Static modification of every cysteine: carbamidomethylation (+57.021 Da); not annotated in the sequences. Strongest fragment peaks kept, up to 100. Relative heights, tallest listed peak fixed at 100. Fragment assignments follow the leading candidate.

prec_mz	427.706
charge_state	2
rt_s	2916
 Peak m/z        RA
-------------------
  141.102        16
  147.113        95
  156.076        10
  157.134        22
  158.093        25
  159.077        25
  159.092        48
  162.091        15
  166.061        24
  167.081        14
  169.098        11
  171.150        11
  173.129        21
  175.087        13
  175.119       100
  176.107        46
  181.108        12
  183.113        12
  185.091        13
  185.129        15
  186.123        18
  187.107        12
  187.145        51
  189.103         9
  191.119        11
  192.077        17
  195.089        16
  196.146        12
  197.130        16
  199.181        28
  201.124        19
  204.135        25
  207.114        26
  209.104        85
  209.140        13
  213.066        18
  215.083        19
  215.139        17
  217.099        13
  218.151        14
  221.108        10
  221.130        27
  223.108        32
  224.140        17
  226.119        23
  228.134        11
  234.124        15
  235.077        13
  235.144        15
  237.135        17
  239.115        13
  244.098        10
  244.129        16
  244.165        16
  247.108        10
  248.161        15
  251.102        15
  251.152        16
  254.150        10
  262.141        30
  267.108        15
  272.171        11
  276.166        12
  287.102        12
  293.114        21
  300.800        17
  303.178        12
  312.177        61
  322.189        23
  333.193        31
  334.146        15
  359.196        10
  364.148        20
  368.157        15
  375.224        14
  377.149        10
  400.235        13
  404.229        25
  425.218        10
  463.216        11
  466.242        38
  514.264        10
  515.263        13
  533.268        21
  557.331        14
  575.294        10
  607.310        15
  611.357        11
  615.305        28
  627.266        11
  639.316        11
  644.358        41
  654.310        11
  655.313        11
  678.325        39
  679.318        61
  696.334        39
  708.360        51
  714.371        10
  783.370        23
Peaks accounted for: 147.113 y1; 159.077 b2; 159.092 immonium W; 333.193 y2; 404.229 y3; 515.263 y4-H2O; 533.268 y4; 678.325 y5-H2O; 696.334 y5; 783.370 y6
Suggested sequence: ASYEAWK, 0.99
Mods: none
Formula: C40H55N9O12
Theoretical neutral mass: 853.3970 Da
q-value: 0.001
Protein match: E3 ubiquitin-protein ligase UBR4 (Ubr4, Q2TL32)
Species: Rattus norvegicus
Precursor neutral mass: 853.397 Da

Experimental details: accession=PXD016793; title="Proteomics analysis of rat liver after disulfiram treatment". Source organism: Rattus norvegicus. The proteins had been digested by trypsin. Run on Q Exactive, fragmented with HCD.